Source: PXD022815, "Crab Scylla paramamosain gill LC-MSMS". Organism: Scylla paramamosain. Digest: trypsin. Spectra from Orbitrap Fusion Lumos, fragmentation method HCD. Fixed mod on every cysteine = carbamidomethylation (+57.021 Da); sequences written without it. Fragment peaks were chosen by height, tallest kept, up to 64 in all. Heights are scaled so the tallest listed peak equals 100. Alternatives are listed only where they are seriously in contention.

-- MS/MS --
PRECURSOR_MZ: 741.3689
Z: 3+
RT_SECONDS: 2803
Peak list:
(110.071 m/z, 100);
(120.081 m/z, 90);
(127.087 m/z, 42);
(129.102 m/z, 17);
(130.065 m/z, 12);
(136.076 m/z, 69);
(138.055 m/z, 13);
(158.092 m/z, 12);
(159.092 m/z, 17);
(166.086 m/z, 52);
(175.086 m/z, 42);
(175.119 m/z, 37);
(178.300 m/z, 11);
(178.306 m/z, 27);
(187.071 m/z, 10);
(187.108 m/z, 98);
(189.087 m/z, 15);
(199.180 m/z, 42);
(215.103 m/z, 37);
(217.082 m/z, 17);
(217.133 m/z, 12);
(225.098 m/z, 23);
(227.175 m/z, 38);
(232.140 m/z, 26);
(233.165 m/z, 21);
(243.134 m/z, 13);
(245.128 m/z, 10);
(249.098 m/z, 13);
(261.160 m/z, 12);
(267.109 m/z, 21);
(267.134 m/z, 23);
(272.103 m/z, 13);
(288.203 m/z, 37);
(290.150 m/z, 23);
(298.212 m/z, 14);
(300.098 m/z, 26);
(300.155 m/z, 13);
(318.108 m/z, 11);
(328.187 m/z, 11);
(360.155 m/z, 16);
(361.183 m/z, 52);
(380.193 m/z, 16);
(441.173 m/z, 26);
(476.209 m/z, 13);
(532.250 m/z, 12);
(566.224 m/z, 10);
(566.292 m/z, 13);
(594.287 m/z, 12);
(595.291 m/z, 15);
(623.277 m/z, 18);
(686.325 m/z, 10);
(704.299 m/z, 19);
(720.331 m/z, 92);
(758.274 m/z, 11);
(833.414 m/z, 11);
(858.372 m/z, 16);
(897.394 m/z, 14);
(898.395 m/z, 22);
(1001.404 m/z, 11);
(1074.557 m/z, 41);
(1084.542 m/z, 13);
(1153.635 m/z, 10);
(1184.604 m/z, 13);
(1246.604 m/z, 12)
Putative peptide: ILAM[Oxidation]PYRDGN[Deamidated]GAIIPFDEGR
How sure: highly likely, 95%
Competing matches: -
Molecular formula: C98H152N26O31S; Calculated monoisotopic mass: 2221.0838 Da; Backbone bonds with an ion: 12 of 19; Residues whose order the peaks leave open: M4-D8, G11-I13
Ions assigned: 175.119 is y1 | 232.140 is y2 | 361.183 is y3 | 476.209 is y4 | 623.277 is y5 | 720.331 is y6 | 833.414 is y7 | 1074.557 is y10 | 595.291 is y11^2+ | 1246.604 is y12 | 227.175 is b2 | 298.212 is b3 | 158.092 is y1-NH3 | 1084.542 is b10-CH4SO | 199.180 is a2 | 360.155 is int PFD | 532.250 is int PYRD | 704.299 is int PYRDGN[Deamidated] | 120.081 is Imm-F | 136.076 is Imm-Y